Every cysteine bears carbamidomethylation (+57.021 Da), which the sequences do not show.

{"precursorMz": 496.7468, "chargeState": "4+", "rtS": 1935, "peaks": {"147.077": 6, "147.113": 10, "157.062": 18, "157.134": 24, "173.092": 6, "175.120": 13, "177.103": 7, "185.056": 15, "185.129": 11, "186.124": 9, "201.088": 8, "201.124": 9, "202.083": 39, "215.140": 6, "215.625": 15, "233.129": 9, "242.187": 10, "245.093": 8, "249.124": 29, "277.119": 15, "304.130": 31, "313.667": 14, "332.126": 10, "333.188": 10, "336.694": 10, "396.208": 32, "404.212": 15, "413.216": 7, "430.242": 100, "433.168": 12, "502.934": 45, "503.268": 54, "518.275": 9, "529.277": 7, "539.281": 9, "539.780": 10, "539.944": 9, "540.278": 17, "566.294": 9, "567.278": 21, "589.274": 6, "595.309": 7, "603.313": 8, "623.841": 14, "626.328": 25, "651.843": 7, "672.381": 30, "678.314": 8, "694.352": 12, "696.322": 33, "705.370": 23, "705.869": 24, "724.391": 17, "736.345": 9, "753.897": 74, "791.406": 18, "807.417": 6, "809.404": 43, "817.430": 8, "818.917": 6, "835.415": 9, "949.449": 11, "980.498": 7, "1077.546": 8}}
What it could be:
* SNFEPYGRDFVGGKPTGR 0.90
PTMs: none | Molecular formula: C88H130N26O27 | Monoisotopic mass: 1982.9599 Da | Measured neutral mass: 1982.958 Da | Order not shown by the fragments: S1-N2, F3-E4, G7-V11, G12-K14, T16-G17
Peak annotations: 175.12: y1, 185.06: b2-NH3, 186.12: GK internal, 202.08: b2, 215.63: y4^2, 249.12: FE-CO internal, 277.12: FE internal, 332.13: b3-NH3, 333.19: y3, 336.69: y7^2, 413.22: y4-NH3, 430.24: y4, 502.93: y14^3, 503.27: y14^3 iso1, 518.28: RDFV internal, 589.27: PYGRD internal, 623.84: y12^2, 672.38: y7, 705.37: y13^2, 705.87: y13^2 iso1, 736.35: PYGRDF internal, 753.90: y14^2

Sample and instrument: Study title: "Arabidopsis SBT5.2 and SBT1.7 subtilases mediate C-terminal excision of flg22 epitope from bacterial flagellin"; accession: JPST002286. Experimental condition: organism: Arabidopsis thaliana; strain: Columbia; material: submerged culture medium; genotype: wild type; medium: B5 liquid medium with 1% sucrose; extract: Lys-C/trypsin digest. Protein cleavage by trypsin. Peptides were fragmented with HCD and the spectra were recorded on Q Exactive.